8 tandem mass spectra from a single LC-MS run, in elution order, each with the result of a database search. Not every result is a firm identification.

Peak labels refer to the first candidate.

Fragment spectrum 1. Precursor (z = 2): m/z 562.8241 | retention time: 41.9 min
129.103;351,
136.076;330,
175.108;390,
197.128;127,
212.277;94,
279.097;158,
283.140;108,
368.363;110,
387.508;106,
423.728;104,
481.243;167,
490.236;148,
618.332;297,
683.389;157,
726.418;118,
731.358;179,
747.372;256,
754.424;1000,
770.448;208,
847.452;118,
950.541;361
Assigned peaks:
b7 754.424
b9 950.541
a7 726.418
Best candidate: KEIPSQAVPR
ID confidence: tentative
Observed mass: 1123.634 Da

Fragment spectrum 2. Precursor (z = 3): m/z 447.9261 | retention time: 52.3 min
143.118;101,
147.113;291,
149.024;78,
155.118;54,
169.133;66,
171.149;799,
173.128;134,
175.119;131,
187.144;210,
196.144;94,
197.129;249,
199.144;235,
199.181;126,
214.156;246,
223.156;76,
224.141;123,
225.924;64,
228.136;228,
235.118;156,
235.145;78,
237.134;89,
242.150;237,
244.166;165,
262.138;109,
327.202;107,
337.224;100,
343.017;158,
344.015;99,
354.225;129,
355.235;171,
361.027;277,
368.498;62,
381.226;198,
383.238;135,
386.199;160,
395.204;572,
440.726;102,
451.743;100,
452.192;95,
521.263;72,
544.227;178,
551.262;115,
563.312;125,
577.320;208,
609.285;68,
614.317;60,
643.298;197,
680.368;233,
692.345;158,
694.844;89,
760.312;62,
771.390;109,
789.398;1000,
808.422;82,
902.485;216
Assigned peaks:
y1 147.113
y3 383.238
y5 577.320
y6 692.345
y7 789.398
y7++ 395.204
y8 902.485
y8++ 451.743
b2 199.144
b3 327.202
y7-H2O 771.390
y7-H2O++ 386.199
y10-H2O++ 563.312
a2 171.149
QL-CO internal 214.156
VQ internal 228.136
HV internal 237.134
QL internal 242.150
QLL internal 355.235
PDGHH internal 544.227
PDGHHV internal 643.298
Best candidate: VVQLLPDGHHVK
ID confidence: firm
Molecular formula: C61H100N18O16 | Bonds covered: 8 of 11 | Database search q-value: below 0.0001 | Protein match: Paladin (Pald1, P70261) | Observed mass: 1340.756 Da

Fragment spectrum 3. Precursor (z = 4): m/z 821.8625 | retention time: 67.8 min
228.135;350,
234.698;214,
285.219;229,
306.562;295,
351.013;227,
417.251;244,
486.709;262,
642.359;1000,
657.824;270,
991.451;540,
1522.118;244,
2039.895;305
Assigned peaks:
y3 417.251
y5 642.359
y8 991.451
b3 228.135
Best candidate: AGVYPEKDQAENEDGAQENTFSM(+15.99)DPQLER
ID confidence: tentative
Observed mass: 3283.421 Da

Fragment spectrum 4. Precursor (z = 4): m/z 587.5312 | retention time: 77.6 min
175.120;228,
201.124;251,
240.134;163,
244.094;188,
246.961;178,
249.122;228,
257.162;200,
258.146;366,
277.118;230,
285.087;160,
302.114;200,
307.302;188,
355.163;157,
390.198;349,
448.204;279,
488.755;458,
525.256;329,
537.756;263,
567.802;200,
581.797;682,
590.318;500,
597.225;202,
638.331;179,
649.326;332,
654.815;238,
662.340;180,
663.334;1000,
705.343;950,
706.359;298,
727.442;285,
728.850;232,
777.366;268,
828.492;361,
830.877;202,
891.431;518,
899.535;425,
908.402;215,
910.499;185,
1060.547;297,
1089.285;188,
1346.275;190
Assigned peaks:
y3 390.198
y5 590.318
y6 705.343
y7 891.431
b5 638.331
b9++ 525.256
b10++ 581.797
b11++ 663.334
b12++ 728.850
y2-H2O 257.162
y2-NH3 258.146
b3-H2O 355.163
b11-NH3++ 654.815
SI internal 201.124
DQ internal 244.094
WD internal 302.114
Best candidate: KDEHKPQGELYMWDSIDQK
ID confidence: good
Molecular formula: C103H155N27O34S | Bonds covered: 8 of 18 | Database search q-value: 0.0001 | Protein match: 1-phosphatidylinositol 4,5-bisphosphate phosphodiesterase gamma-2 (Plcg2, Q8CIH5) | Observed mass: 2346.096 Da

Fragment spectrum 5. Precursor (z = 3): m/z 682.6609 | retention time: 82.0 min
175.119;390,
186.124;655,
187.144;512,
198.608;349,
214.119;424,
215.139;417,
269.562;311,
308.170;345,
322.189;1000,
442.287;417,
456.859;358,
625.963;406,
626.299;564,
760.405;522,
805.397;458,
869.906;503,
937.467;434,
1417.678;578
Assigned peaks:
y1 175.119
y2 322.189
y14++ 869.906
y15+++ 625.963
b3 308.170
b14++ 805.397
y15+++ M+1 626.299
Best candidate: GLHEFDSLRDPEVNDFR
ID confidence: good
Molecular formula: C89H132N26O30 | Bonds covered: 5 of 16 | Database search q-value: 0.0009 | Observed mass: 2044.961 Da

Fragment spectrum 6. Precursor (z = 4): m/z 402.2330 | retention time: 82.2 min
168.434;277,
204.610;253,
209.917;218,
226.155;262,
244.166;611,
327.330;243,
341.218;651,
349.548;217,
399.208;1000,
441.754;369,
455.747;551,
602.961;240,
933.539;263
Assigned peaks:
y2 244.166
y3 341.218
b6++ 399.208
b7++ 455.747
y2-H2O 226.155
Best candidate: LDRFHQLLLEPPK
ID confidence: good
Molecular formula: C75H120N20O19 | Bonds covered: 4 of 12 | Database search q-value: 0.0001 | Protein match: Serine/threonine-protein phosphatase 6 regulatory subunit 1 (Ppp6r1, Q7TSI3) | Observed mass: 1604.903 Da

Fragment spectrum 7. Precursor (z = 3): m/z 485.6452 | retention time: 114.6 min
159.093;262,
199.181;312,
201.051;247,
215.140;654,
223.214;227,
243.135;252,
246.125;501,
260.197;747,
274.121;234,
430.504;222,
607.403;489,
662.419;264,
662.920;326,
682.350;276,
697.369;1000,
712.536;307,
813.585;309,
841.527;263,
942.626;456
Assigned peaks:
y2 260.197
y6 712.536
y7 813.585
y8 942.626
b2 243.135
y12-H2O++ 662.419
a2 215.140
y12-H2O++ M+1 662.920
Best candidate: IEAAKETLLLLLK
ID confidence: good
Molecular formula: C68H123N15O19 | Bonds covered: 5 of 12 | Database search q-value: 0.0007 | Protein match: von Willebrand factor A domain-containing protein 5A (Vwa5a, Q99KC8) | Observed mass: 1453.914 Da

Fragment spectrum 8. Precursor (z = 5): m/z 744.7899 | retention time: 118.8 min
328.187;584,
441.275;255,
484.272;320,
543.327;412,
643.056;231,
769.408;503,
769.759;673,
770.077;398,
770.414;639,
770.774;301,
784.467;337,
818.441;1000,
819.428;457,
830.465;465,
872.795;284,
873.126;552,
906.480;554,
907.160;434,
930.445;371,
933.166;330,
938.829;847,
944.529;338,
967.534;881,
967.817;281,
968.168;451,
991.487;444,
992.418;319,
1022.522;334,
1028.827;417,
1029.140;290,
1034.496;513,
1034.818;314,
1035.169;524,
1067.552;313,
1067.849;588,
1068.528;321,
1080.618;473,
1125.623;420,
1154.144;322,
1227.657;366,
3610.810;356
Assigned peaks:
y5 543.327
y9 967.534
y9++ 484.272
y10 1080.618
y23+++ 818.441
y24+++ 872.795
y25+++ 906.480
y26+++ 938.829
b3 328.187
b4 441.275
b7 819.428
y24+++ M+1 873.126
Best candidate: VIDLSQYSPTYFGPEHAQVLSGHLLHSSLPGLTR
ID confidence: good
Molecular formula: C169H259N45O50 | Bonds covered: 10 of 33 | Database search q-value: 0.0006 | Protein match: DmX-like protein 1 (Dmxl1, Q6PNC0) | Observed mass: 3718.913 Da

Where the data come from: The specimen is from Mus musculus. Enzyme used for proteolysis: trypsin. Spectra from Orbitrap Exploris 480, fragmentation method HCD.